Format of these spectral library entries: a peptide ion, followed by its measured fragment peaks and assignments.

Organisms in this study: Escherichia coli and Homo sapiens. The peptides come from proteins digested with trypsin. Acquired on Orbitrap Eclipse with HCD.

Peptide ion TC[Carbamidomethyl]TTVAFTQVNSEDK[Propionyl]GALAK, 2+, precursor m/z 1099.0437
119.081  215; 129.102  195 [y1-H2O+]; 140.107  188; 147.112  178 [y1+]; 175.119  145; 181.546  247; 185.092  159; 201.123  131 [y2-NH3+]; 218.150  247 [y2+]; 234.091  149 [a2+];
262.085  885 [b2+]; 272.124  213; 284.160  280; 331.234  227 [y3+]; 345.123  380 [b3-H2O+]; 363.133  271 [b3+]; 428.160  517; 446.171  962 [b4-H2O+]; 459.293  409 [y5+]; 525.268  131;
527.229  279; 545.239  367 [b5-H2O+]; 598.266  138; 616.277  284 [b6-H2O+]; 643.414  717 [y6+]; 758.333  130; 758.441  330 [y7+]; 763.346  193 [b7-H2O+]; 837.466  248; 887.482  164 [y8+];
974.516  400 [y9+]; 1088.558  881 [y10+]; 1187.626  590 [y11+]; 1298.659  243 [y12-NH3+]; 1315.686  452 [y12+]; 1416.733  891 [y13+]; 1563.801  924 [y14+]; 1617.827  135; 1634.839  1000 [y15+]; 1733.905  147 [y16+]
Reliability: fairly high, 90%

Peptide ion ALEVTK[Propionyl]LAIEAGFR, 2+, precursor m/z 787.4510
110.071  278; 120.080  312 [immonium F]; 129.102  217; 136.075  262; 140.107  469; 157.133  365 [a2+]; 175.119  255 [y1+]; 181.553  143; 185.128  433 [b2+]; 186.123  121;
187.071  136; 187.144  163; 201.123  241 [internal VT]; 214.118  119; 215.139  155; 227.102  126; 229.118  158 [internal EV]; 286.176  138 [a3+]; 302.098  138; 314.171  495 [b3+];
345.123  117; 450.246  248 [y4+]; 458.207  168; 549.242  210; 557.276  227; 579.289  307 [y5+]; 640.368  120; 648.312  185; 670.359  117; 692.373  384 [y6+];
763.410  1000 [y7+]; 876.495  780 [y8+]; 946.435  148; 961.503  160; 1022.453  261; 1042.491  116; 1060.615  505 [y9+]; 1150.511  146; 1161.663  870 [y10+]; 1260.732  275 [y11+]
Reliability: fairly high, 90%